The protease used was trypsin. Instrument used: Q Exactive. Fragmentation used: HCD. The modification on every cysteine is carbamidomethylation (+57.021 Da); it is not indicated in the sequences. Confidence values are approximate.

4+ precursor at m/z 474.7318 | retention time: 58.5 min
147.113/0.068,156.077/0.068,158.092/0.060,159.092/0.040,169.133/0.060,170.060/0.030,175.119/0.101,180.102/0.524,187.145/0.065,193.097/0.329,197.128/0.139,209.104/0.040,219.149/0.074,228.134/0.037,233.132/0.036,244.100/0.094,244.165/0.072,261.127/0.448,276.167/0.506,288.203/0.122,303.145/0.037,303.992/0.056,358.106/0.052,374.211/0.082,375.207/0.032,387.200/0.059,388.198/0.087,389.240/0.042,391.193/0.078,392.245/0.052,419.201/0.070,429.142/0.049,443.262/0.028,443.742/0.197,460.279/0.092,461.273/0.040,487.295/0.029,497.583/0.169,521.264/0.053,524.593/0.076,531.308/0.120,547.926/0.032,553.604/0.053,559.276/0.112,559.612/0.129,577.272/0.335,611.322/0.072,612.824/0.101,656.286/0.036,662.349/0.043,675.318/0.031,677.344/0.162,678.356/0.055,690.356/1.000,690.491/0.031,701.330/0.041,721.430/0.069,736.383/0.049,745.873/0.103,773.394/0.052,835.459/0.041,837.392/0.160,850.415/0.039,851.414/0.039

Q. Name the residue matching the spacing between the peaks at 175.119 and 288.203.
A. Difference 113.084, in line with leucine or isoleucine (L/I) (residue mass 113.084).

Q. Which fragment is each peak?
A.
175.119  y(1)
288.203  y(2)
392.245  y(6)++
612.824  y(9)++
677.344  y(10)++
745.873  y(11)++
497.583  y(11)+++
521.264  y(12)+++
559.276  y(13)+++
158.092  y(1)-NH3
193.097  a(2)
559.612  y(13)+++ iso1

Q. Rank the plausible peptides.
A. GYNAHEYYDRLPELR
ID confidence: almost certain, 99%

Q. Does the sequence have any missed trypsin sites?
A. 1: after R10.

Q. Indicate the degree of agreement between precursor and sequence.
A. Calc. m/z 474.7313, error +1.0 ppm.

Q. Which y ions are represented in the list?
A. y1, y2, y6, y9, y10, y11, y12 and y13.

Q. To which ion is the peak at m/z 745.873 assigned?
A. Peak m/z 745.873 -> y(11)++: the last 11 residues (HEYYDRLPELR), charge 2+.